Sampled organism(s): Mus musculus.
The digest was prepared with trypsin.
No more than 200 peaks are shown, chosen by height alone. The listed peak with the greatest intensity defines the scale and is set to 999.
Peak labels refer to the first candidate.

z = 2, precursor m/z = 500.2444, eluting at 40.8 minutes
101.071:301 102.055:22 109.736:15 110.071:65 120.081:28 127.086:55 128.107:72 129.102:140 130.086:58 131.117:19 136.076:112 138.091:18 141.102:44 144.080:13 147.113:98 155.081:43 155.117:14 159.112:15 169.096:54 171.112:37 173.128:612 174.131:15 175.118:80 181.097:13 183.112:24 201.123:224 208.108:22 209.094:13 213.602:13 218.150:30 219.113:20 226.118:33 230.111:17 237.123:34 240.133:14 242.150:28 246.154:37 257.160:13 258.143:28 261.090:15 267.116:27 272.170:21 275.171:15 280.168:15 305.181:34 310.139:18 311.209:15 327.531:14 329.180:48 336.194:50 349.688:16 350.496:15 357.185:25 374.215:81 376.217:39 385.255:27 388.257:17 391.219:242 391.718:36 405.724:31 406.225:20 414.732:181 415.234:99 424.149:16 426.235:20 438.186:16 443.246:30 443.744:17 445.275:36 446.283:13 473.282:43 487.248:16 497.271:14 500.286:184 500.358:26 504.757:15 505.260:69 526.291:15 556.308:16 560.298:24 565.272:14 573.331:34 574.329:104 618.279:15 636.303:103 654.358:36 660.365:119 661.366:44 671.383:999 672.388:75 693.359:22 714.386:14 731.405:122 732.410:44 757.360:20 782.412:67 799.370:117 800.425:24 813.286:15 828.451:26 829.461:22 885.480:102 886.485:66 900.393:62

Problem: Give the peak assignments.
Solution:
147.113  y1 +K
218.150  y2 +A
305.181  y3 +S
376.217  y4 +A
505.260  y5 +E
636.303  y6 +M
799.370  y7 +Y
201.123  b2 +VT
129.102  y1-H2O
130.086  y1-NH3
487.248  y5-H2O
310.139  y6-NH3++
183.112  b2-H2O
173.128  a2
336.194  a3
230.111  int. ASA
102.055  immonium E
136.076  immonium Y
174.131  a2 iso1

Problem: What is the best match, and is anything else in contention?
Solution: VTYMEASAK (99%)
Apparently also in the isolation window: IGPASQGLQK [z=2] - b2 171.112, y2 275.171, y3 388.257, b5 426.235, y4 445.275, y5 573.331, y6 660.365, y7 731.405, y8 828.451, y9 885.480